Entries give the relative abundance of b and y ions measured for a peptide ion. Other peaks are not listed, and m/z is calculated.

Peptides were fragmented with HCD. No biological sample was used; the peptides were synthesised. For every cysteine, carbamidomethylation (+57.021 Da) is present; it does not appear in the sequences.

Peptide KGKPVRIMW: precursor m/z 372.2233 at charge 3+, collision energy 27
• 205.097 <100> <y1>
• 455.786 <82> <b8++>
• 801.444 <44> <y6>
• 186.124 <28> <b2>
• 333.724 <25> <b6++>
• 605.323 <23> <y4>
• 401.226 <22> <y6++>
• 493.784 <15> <y8++>
• 390.266 <13> <b7++>
• 336.138 <11> <y2>
• 314.219 <10> <b3>
• 704.391 <8> <y5>
• 779.525 <3> <b7>

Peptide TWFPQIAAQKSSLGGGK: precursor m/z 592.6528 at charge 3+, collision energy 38
• 288.134 <100> <b2>
• 147.113 <63> <y1>
• 605.325 <50> <y7>
• 1003.553 <43> <y11>
• 932.516 <32> <y10>
• 261.156 <32> <y3>
• 671.378 <29> <y14++>
• 1116.637 <29> <y12>
• 318.177 <28> <y4>
• 733.420 <25> <y8>
• 518.293 <17> <y6>
• 204.134 <13> <y2>
• 861.479 <12> <y9>
• 502.280 <7> <y11++>
• 431.261 <7> <y5>
• 622.852 <6> <y13++>
• 1244.696 <6> <y13>
• 216.134 <6> <y5++>
• 915.472 <5> <b8>

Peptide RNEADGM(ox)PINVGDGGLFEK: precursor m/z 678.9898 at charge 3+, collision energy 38
• 790.315 <100> <b7>
• 643.279 <86> <b6>
• 822.399 <32> <y8>
• 586.258 <26> <b5>
• 423.224 <24> <y3>
• 1035.510 <21> <y10>
• 650.351 <21> <y6>
• 147.113 <17> <y1>
• 400.194 <11> <b3>
• 921.468 <10> <y9>
• 276.155 <9> <y2>
• 765.378 <8> <y7>
• 395.661 <7> <b7++>
• 471.231 <7> <b4>
• 536.308 <6> <y4>
• 322.143 <4> <b6++>
• 593.329 <4> <y5>
• 271.151 <4> <b2>
• 1000.452 <3> <b9>
• 1114.495 <3> <b10>
• 1245.647 <2> <y12>
• 1148.595 <2> <y11>
• 236.119 <2> <b4++>

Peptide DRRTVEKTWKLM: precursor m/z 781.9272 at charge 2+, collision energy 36
• 650.860 <100> <b10++>
• 724.414 <59> <y11++>
• 707.402 <54> <b11++>
• 391.237 <25> <y3>
• 586.812 <18> <b9++>
• 757.395 <12> <b6>
• 443.249 <9> <b7++>
• 428.236 <8> <b3>
• 272.135 <7> <b2>
• 263.142 <7> <y2>
• 806.459 <6> <y6>
• 577.317 <6> <y4>
• 628.353 <6> <b5>
• 379.201 <5> <b6++>
• 150.058 <5> <y1>
• 885.490 <4> <b7>
• 1172.617 <4> <b9>
• 493.773 <4> <b8++>

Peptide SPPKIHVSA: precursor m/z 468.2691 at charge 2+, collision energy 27
• 751.446 <100> <y7>
• 185.092 <39> <b2>
• 424.753 <39> <y8++>
• 380.229 <22> <b7++>
• 660.383 <15> <b6>
• 376.227 <15> <y7++>
• 177.087 <15> <y2>
• 423.745 <14> <b8++>
• 759.451 <9> <b7>
• 330.695 <7> <b6++>
• 413.214 <6> <y4>
• 654.393 <5> <y6>
• 276.155 <4> <y3>
• 526.298 <4> <y5>
• 523.324 <2> <b5>
• 282.145 <2> <b3>
• 848.499 <2> <y8>
• 410.240 <1> <b4>

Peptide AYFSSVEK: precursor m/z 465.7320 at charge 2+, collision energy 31
• 696.356 <100> <y6>
• 549.288 <38> <y5>
• 235.108 <25> <b2>
• 147.113 <14> <y1>
• 462.256 <14> <y4>
• 276.155 <11> <y2>
• 859.420 <7> <y7>
• 348.682 <3> <y6++>
• 375.224 <3> <y3>
• 430.213 <1> <y7++>

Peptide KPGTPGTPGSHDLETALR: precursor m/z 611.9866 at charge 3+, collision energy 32
• 725.868 <100> <y14++>
• 598.307 <85> <y11++>
• 817.441 <61> <y7>
• 702.414 <52> <y6>
• 566.773 <39> <b12++>
• 853.429 <38> <y17++>
• 477.754 <37> <y8++>
• 589.330 <36> <y5>
• 1195.607 <31> <y11>
• 460.288 <29> <y4>
• 175.119 <23> <y1>
• 226.155 <21> <b2>
• 880.452 <18> <b10>
• 384.224 <18> <b4>
• 639.346 <15> <b7>
• 648.831 <13> <y12++>
• 954.500 <12> <y8>
• 804.902 <11> <y16++>
• 776.392 <11> <y15++>
• 623.315 <10> <b13++>
• 509.259 <9> <b11++>
• 521.270 <9> <y9++>
• 687.836 <8> <b14++>
• 359.240 <7> <y3>
• 1098.554 <7> <y10>
• 677.341 <7> <y13++>
• 793.420 <5> <b9>
• 549.781 <5> <y10++>
• 773.878 <4> <b16++>
• 283.176 <4> <b3>
• 1450.729 <4> <y14>
• 1041.532 <3> <y9>
• 1353.676 <3> <y13>
• 288.203 <3> <y2>
• 538.298 <3> <b6>
• 738.360 <3> <b15++>
• 409.224 <1> <y7++>
• 1296.654 <1> <y12>

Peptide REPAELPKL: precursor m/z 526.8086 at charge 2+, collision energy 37
• 583.283 <100> <b5>
• 696.367 <59> <b6>
• 357.250 <14> <y3>
• 260.197 <9> <y2>
• 454.241 <8> <b4>
• 286.151 <6> <b2>
• 921.515 <2> <b8>
• 470.334 <1> <y4>
• 793.420 <1> <b7>
• 292.145 <1> <b5++>
• 383.204 <1> <b3>
• 132.102 <1> <y1>
• 767.466 <1> <y7>
• 348.687 <1> <b6++>
• 227.624 <1> <b4++>

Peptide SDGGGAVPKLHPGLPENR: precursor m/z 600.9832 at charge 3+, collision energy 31
• 629.357 <100> <y11++>
• 782.416 <72> <y7>
• 799.942 <39> <y16++>
• 391.711 <38> <y7++>
• 515.257 <35> <y4>
• 203.066 <25> <b2>
• 678.891 <24> <y12++>
• 742.920 <18> <y14++>
• 685.363 <18> <y6>
• 771.431 <15> <y15++>
• 919.474 <14> <y8>
• 289.162 <11> <y2>
• 1019.527 <11> <b11>
• 1257.706 <10> <y11>
• 445.168 <9> <b6>
• 175.119 <6> <y1>
• 260.088 <6> <b3>
• 460.241 <6> <y8++>
• 714.410 <6> <y13++>
• 628.341 <6> <y5>
• 1032.558 <5> <y9>
• 580.830 <5> <y10++>
• 544.236 <5> <b7>
• 510.267 <4> <b11++>
• 317.109 <4> <b4>
• 857.455 <4> <y17++>
• 516.783 <2> <y9++>
• 643.846 <1> <b14++>
• 258.132 <1> <y4++>
• 374.131 <1> <b5>
• 882.468 <1> <b10>
• 587.304 <1> <b13++>

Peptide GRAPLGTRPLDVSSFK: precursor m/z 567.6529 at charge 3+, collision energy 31
• 567.823 <100> <b11++>
• 704.389 <71> <b14++>
• 777.923 <48> <b15++>
• 147.113 <34> <y1>
• 567.314 <31> <y5>
• 708.896 <31> <y13++>
• 660.873 <22> <b13++>
• 405.241 <19> <b8++>
• 294.181 <17> <y2>
• 617.357 <13> <b12++>
• 892.477 <13> <y8>
• 744.414 <12> <y14++>
• 381.213 <8> <y3>
• 214.130 <6> <b2>
• 682.341 <4> <y6>
• 446.742 <4> <y8++>
• 285.167 <4> <b3>
• 495.304 <3> <b5>
• 468.245 <3> <y4>
• 552.325 <3> <b6>
• 660.370 <3> <y12++>
• 603.828 <3> <y11++>
• 510.309 <2> <b10++>
• 653.373 <2> <b7>
• 382.220 <2> <b4>
• 809.474 <1> <b8>
• 1206.648 <1> <y11>

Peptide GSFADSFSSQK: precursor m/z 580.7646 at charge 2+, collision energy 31
• 798.363 <100> <y7>
• 869.400 <99> <y8>
• 683.336 <48> <y6>
• 292.129 <36> <b3>
• 147.113 <31> <y1>
• 596.304 <25> <y5>
• 449.235 <21> <y4>
• 1016.468 <17> <y9>
• 145.061 <12> <b2>
• 362.203 <12> <y3>
• 508.738 <10> <y9++>
• 275.171 <9> <y2>

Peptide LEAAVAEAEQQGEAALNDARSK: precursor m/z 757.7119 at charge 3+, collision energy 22
• 894.430 <100> <y17++>
• 1015.001 <60> <y20++>
• 943.964 <54> <y18++>
• 858.911 <38> <y16++>
• 243.134 <33> <b2>
• 979.482 <28> <y19++>
• 794.390 <23> <y15++>
• 314.171 <21> <b3>
• 385.208 <19> <b4>
• 484.277 <15> <b5>
• 1079.522 <10> <y21++>
• 555.314 <8> <b6>
• 630.321 <7> <y12++>
• 694.350 <6> <y13++>
• 147.113 <5> <y1>
• 690.353 <5> <y6>
• 874.474 <4> <y8>
• 1140.553 <3> <b11>
• 461.283 <3> <y4>

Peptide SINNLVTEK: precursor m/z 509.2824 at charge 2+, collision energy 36
• 377.203 <100> <y3>
• 817.441 <91> <y7>
• 476.271 <59> <y4>
• 147.113 <46> <y1>
• 201.123 <39> <b2>
• 589.356 <25> <y5>
• 703.398 <22> <y6>
• 276.155 <17> <y2>
• 542.293 <9> <b5>
• 315.166 <7> <b3>
• 429.209 <3> <b4>

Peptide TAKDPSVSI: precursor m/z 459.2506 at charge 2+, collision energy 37
• 219.134 <100> <y2>
• 132.102 <80> <y1>
• 416.214 <59> <b4>
• 600.299 <23> <b6>
• 699.367 <15> <b7>
• 173.092 <11> <b2>
• 301.187 <8> <b3>
• 745.409 <6> <y7>
• 502.287 <5> <y5>
• 786.399 <3> <b8>
• 300.653 <2> <b6++>
• 816.446 <1> <y8>
• 513.267 <1> <b5>